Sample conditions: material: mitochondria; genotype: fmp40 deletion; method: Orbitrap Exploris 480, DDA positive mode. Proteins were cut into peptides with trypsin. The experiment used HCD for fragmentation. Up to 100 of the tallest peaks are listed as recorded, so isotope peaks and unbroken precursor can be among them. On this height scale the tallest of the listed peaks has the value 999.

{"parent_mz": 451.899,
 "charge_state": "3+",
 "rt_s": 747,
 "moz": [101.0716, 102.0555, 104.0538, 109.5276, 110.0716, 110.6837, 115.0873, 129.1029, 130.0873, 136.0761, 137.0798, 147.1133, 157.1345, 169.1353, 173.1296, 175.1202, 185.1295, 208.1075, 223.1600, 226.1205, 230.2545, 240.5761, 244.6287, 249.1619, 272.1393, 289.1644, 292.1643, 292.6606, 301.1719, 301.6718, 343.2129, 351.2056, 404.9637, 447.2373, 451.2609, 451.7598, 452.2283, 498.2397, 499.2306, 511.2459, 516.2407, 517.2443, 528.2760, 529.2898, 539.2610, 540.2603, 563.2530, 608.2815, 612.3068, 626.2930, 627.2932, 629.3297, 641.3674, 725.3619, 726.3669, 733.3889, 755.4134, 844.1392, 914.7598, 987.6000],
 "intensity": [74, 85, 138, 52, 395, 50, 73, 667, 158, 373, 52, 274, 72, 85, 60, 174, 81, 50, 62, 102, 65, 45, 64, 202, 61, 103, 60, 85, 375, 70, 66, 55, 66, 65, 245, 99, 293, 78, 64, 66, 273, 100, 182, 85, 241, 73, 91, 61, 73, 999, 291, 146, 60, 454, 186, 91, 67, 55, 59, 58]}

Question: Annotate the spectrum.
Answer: 175.1202 -> y1 | 289.1644 -> y2 | 539.2610 -> y4 | 626.2930 -> y5 | 725.3619 -> y6 | 516.2407 -> b5 | 629.3297 -> b6 | 272.1393 -> y2-NH3 | 608.2815 -> y5-H2O | 612.3068 -> b6-NH3 | 136.0761 -> imm(Y) | 137.0798 -> imm(Y) M+1 | 517.2443 -> b5 M+1 | 540.2603 -> y4 M+1 | 627.2932 -> y5 M+1 | 726.3669 -> y6 M+1

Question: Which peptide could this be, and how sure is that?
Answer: GDKNTIVSSYNR - very high, 99%

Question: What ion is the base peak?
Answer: m/z 626.2930 is identified as y5, representing the last 5 residues (SSYNR), charge 1+.

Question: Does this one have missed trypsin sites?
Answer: 1, on the C-terminal side of K3.

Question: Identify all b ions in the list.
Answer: b5 and b6.

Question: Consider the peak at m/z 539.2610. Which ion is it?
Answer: You are looking at y4 at m/z 539.2610, which corresponds to the last 4 residues (SYNR), charge 1+.